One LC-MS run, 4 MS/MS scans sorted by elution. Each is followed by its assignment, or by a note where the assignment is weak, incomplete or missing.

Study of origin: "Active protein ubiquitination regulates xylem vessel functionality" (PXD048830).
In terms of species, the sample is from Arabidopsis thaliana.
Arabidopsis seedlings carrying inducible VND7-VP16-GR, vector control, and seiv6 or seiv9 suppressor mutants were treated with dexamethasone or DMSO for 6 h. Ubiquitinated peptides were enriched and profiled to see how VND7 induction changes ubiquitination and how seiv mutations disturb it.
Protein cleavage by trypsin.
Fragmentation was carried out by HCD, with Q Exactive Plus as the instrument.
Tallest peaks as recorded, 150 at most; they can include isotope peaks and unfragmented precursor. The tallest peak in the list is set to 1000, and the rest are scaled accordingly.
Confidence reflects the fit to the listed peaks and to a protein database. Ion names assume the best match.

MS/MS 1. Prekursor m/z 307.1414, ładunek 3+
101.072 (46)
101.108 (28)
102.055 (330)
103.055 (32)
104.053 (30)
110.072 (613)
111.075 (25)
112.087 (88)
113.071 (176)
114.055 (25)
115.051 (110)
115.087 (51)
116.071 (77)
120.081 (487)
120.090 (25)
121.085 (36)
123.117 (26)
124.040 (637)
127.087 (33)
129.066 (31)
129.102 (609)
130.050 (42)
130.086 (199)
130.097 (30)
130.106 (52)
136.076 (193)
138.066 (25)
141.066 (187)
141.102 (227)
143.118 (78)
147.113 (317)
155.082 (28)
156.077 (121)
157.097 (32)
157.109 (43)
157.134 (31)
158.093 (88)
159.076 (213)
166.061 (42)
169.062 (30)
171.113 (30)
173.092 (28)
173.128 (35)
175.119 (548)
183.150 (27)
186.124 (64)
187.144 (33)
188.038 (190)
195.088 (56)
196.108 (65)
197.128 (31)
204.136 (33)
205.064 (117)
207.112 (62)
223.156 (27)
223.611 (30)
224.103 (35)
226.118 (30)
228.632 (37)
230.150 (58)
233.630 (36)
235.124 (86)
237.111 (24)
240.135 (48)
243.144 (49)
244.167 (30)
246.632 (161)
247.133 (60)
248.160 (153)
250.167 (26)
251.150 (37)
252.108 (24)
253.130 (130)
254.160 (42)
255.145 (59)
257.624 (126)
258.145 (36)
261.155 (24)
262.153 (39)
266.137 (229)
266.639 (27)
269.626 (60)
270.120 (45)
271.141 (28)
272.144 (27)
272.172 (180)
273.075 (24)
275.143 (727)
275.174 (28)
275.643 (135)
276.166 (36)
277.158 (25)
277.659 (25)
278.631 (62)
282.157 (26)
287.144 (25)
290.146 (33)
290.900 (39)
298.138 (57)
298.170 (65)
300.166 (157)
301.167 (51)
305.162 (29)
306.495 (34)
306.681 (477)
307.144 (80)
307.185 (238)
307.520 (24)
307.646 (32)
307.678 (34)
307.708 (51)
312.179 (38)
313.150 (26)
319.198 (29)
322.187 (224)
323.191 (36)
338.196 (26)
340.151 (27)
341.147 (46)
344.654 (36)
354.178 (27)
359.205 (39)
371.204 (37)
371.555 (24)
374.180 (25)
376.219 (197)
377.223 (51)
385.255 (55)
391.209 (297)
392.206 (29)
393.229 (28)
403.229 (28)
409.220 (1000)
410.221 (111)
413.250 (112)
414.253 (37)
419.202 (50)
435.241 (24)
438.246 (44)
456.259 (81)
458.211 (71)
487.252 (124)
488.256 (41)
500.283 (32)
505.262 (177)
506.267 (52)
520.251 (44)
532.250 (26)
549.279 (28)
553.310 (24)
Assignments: none made
Leading candidate: unknown

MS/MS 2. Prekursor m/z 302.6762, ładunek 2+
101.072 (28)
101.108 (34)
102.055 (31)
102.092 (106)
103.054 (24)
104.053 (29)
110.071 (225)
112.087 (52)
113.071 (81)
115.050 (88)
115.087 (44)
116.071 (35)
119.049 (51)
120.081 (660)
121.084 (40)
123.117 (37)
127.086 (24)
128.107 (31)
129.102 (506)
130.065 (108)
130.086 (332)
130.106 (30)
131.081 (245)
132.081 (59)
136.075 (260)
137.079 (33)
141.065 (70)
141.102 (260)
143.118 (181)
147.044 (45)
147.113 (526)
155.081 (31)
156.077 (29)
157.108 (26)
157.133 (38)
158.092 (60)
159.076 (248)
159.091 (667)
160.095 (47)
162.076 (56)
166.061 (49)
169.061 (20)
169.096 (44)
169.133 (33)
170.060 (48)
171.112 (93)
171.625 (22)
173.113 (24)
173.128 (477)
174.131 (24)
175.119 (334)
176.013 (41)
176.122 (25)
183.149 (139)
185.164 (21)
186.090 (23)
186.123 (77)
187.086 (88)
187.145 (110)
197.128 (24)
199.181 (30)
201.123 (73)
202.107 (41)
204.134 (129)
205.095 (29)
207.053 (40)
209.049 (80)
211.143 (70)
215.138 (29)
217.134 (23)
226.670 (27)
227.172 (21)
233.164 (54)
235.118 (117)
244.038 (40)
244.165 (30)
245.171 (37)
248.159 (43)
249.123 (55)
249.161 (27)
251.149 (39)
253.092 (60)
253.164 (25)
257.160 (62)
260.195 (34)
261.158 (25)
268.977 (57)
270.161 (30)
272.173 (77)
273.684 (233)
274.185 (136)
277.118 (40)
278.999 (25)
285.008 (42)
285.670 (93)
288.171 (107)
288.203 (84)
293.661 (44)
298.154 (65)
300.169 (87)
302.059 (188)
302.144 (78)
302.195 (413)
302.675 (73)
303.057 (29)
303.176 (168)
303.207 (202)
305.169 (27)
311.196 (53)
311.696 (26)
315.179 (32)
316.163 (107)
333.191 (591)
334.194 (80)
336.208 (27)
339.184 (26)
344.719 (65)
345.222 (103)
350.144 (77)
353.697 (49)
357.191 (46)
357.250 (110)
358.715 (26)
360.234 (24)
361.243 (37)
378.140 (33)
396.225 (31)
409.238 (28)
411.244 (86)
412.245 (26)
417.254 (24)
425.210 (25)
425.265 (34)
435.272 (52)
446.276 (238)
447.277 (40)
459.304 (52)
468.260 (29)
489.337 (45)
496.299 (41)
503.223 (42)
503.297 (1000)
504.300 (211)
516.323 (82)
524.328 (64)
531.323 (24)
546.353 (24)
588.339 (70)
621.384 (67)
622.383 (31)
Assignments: none made
Leading candidate: none found

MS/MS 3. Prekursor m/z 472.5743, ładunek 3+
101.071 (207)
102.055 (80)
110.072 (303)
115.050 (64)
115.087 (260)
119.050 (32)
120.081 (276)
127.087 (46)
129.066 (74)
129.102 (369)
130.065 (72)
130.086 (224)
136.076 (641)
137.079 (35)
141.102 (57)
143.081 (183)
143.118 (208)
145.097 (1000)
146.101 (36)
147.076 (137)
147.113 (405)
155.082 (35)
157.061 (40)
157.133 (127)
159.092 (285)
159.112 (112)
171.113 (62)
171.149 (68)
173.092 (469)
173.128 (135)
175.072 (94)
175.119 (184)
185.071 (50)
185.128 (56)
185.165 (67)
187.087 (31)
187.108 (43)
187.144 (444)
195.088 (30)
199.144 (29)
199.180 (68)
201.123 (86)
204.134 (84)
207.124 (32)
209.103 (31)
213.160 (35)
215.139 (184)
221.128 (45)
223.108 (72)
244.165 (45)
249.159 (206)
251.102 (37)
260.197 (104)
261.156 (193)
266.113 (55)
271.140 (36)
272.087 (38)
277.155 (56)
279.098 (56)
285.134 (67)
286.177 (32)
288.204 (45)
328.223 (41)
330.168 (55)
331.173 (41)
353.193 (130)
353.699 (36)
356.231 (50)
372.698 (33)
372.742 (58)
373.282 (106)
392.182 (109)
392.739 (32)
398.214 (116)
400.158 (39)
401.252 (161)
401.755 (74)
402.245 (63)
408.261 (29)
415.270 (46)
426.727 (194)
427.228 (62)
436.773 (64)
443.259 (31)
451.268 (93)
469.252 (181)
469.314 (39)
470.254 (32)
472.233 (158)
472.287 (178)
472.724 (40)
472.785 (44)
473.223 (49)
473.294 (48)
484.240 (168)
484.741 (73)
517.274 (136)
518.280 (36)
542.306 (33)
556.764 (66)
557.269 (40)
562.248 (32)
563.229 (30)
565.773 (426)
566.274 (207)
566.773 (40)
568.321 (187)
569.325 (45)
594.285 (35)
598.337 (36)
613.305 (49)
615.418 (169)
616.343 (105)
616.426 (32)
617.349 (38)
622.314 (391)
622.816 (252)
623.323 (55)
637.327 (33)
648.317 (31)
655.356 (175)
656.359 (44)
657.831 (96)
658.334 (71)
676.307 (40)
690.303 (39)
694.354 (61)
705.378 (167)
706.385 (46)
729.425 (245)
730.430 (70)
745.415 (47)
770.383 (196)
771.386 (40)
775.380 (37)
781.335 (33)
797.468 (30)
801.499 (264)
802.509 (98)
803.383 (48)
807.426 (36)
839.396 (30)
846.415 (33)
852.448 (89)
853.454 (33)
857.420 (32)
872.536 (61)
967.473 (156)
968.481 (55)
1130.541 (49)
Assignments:
| m/z | ion |
|---|---|
| 147.11 | y1 |
| 204.13 | y2 |
| 261.16 | y3 |
| 398.21 | y4 |
| 469.25 | y5 |
| 568.32 | y6 |
| 705.38 | y7 |
| 353.19 | y7++ |
| 852.45 | y8 |
| 426.73 | y8++ |
| 967.47 | y9 |
| 484.24 | y9++ |
| 1130.54 | y10 |
| 565.77 | y10++ |
| 622.31 | y11++ |
| 657.83 | y12++ |
| 173.09 | b2 |
| 286.18 | b3 |
| 129.10 | y1-H2O |
| 130.09 | y1-NH3 |
| 187.11 | y2-NH3 |
| 556.76 | y10-H2O++ |
| 613.31 | y11-H2O++ |
| 155.08 | b2-H2O |
| 145.10 | a2 |
| 115.05 | internal GG |
| 143.12 | internal VA-CO |
| 157.13 | internal AL-CO |
| 171.11 | internal VA |
| 185.13 | internal AL |
| 195.09 | internal HG |
| 209.10 | internal AH |
| 249.16 | internal LY-CO |
| 251.10 | internal YD-CO |
| 277.16 | internal LY |
| 279.10 | internal YD |
| 285.13 | internal FH |
| 392.18 | internal LYD |
| 563.23 | internal YDFH |
| 110.07 | H immonium |
| 120.08 | F immonium |
| 136.08 | Y immonium |
| 137.08 | Y immonium 13C |
| 146.10 | a2 13C |
| 427.23 | y8++ 13C |
| 470.25 | y5 13C |
| 484.74 | y9++ 13C |
| 557.27 | y10-H2O++ 13C |
| 566.27 | y10++ 13C |
| 566.77 | y10++ 13C2 |
| 569.33 | y6 13C |
| 622.82 | y11++ 13C |
| 623.32 | y11++ 13C2 |
| 658.33 | y12++ 13C |
| 706.39 | y7 13C |
| 853.45 | y8 13C |
| 968.48 | y9 13C |
Leading candidate: TALYDFHVAHGGK
Posterior probability: 99%
Monoisotopic mass: 1414.6993 Da | Matched intensity: 54%

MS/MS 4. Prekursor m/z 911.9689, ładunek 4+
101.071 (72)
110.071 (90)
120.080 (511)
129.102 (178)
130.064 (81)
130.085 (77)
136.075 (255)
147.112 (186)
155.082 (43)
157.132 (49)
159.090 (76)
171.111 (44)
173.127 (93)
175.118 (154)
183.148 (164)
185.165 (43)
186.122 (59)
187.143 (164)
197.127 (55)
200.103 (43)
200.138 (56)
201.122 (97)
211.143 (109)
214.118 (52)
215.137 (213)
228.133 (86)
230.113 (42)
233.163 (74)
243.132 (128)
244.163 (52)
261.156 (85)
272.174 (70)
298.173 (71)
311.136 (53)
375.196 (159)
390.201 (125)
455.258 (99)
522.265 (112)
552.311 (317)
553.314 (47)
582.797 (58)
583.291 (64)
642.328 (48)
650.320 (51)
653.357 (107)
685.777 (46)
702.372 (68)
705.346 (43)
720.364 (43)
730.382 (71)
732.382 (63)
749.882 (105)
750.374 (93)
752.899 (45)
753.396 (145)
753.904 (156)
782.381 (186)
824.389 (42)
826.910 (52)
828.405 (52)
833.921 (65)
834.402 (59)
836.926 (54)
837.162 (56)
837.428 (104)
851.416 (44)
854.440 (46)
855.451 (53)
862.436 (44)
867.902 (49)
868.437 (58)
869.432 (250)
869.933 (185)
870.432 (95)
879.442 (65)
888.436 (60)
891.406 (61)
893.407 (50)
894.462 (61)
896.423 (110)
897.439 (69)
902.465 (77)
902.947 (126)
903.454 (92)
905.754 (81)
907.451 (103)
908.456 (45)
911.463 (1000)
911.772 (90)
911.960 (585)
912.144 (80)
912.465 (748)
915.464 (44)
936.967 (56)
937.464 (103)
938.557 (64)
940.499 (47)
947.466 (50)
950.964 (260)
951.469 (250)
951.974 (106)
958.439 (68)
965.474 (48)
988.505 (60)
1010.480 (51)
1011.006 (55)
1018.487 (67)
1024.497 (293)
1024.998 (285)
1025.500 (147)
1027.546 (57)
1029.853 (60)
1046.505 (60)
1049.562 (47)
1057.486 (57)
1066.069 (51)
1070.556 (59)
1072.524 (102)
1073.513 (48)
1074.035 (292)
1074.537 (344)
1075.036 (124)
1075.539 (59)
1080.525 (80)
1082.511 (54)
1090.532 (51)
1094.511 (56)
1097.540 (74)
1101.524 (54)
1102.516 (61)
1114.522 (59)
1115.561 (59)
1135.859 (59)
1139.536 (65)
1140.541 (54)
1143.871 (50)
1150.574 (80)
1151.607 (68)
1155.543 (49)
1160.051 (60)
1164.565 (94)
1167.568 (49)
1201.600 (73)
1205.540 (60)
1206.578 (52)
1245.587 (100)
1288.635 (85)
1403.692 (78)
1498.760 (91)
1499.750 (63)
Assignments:
| m/z | ion |
|---|---|
| 147.11 | y1 |
| 261.16 | y2 |
| 455.26 | y4 |
| 228.13 | y4++ |
| 552.31 | y5 |
| 653.36 | y6 |
| 940.50 | y9 |
| 1027.55 | y10 |
| 1201.60 | y12 |
| 1288.64 | y13 |
| 1498.76 | y15 |
| 749.88 | y15++ |
| 705.35 | b13++ |
| 833.92 | b16++ |
| 869.43 | b17++ |
| 950.96 | b18++ |
| 1024.50 | b19++ |
| 1074.04 | b20++ |
| 129.10 | y1-H2O |
| 130.09 | y1-NH3 |
| 1097.54 | y11-NH3 |
| 1066.07 | y21-H2O++ |
| 1164.57 | b11-H2O |
| 907.45 | parent-H2O++++ |
| 911.96 | parent++++ |
| 298.17 | internal PIS |
| 110.07 | H immonium |
| 120.08 | F immonium |
| 136.08 | Y immonium |
| 553.31 | y5 13C |
| 869.93 | b17++ 13C |
| 870.43 | b17++ 13C2 |
| 951.47 | b18++ 13C |
| 951.97 | b18++ 13C2 |
| 1025.00 | b19++ 13C |
| 1025.50 | b19++ 13C2 |
| 1074.54 | b20++ 13C |
| 1075.04 | b20++ 13C2 |
| 1075.54 | b20++ 13C3 |
| 1499.75 | y15 13C |
Leading candidate: IIGFHGFADSHLNSLGAYFVPISSSSSSLTPPPNK
Posterior probability: 90%
Monoisotopic mass: 3643.8311 Da | Matched intensity: 40%